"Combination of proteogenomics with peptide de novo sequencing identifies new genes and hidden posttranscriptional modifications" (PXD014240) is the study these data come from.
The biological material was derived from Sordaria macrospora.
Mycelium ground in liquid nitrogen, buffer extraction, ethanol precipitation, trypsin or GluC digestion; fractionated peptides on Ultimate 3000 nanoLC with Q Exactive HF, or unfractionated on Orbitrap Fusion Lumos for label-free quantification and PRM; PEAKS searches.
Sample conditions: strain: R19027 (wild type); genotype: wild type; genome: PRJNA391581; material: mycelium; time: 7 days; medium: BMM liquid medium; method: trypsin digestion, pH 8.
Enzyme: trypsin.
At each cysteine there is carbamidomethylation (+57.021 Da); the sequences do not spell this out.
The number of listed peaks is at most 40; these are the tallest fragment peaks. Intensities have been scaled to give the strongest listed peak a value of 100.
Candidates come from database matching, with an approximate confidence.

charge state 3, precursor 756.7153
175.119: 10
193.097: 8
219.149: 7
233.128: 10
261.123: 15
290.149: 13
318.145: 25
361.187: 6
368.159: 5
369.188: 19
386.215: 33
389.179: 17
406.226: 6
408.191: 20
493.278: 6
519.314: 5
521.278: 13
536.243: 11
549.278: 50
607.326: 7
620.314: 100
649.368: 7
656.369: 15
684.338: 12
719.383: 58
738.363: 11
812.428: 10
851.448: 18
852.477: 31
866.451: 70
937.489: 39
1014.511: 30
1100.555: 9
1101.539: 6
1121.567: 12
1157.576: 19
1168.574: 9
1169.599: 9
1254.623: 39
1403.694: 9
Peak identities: y1 175.119; y3 386.215; y4 549.278; y5 620.314; y6 719.383; y7 866.451; y8 937.489; y9 1100.555; y10 1157.576; y11 1254.623; b6 738.363; b7 851.448; b8 1014.511; y3-17 369.188; PY-28 internal 233.128; PY internal 261.123; YPG internal 318.145; PGYA internal 389.179; PYF internal 408.191; PYFI internal 521.278; PYFIY internal 684.338
Peptide matches:
1. MAKPYFIYPGYAFVAYPNR	99%
PTMs: none | Mass error: +0.1 ppm | Explained intensity: 77% | Cleavages seen: 12 of 18 | Taxon: Sordaria macrospora